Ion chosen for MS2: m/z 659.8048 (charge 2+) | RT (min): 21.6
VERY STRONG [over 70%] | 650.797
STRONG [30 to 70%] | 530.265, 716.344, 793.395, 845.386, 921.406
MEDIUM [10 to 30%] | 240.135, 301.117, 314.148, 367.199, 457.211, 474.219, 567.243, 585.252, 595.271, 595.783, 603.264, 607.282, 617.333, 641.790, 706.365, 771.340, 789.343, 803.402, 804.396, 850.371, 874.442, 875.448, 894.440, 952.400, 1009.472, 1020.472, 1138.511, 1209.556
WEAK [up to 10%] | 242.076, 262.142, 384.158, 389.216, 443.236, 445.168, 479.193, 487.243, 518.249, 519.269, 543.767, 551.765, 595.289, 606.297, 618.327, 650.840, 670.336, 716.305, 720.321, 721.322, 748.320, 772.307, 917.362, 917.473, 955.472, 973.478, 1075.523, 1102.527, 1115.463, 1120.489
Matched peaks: [(367.199, "y3"), (384.158, "internal-YYG"), (474.219, "b4"), (479.193, "internal-EWY"), (487.243, "y7(2+)"), (530.265, "y4"), (551.765, "y8(2+)"), (585.252, "b5-H2O"), (595.289, "y9(2+)"), (603.264, "b5"), (650.797, "precursor-H2O(2+)"), (716.344, "y5"), (771.340, "b6-H2O"), (772.307, "b6-NH3"), (789.343, "b6"), (845.386, "y6"), (952.400, "b7"), (955.472, "y7-H2O"), (973.478, "y7"), (1102.527, "y8"), (1115.463, "b8")]
Potential peptides:
1. ESEKEWYYGK (high, 99%)
Modifications: none
Formula: C61H83N13O20
Calculated mass: 1317.5877 Da
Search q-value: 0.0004
Likely also present: NGEVAEDYNGPR (2+, m/z 660.80): b3 301.117, y4 443.236, y5 606.297, y7 850.371, y8 921.406, y9 1020.472

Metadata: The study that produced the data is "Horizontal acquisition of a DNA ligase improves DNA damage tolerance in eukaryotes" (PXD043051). The sample analysed here came from Adineta vaga. Protease used: trypsin. Mass spectrometer used: timsTOF Pro.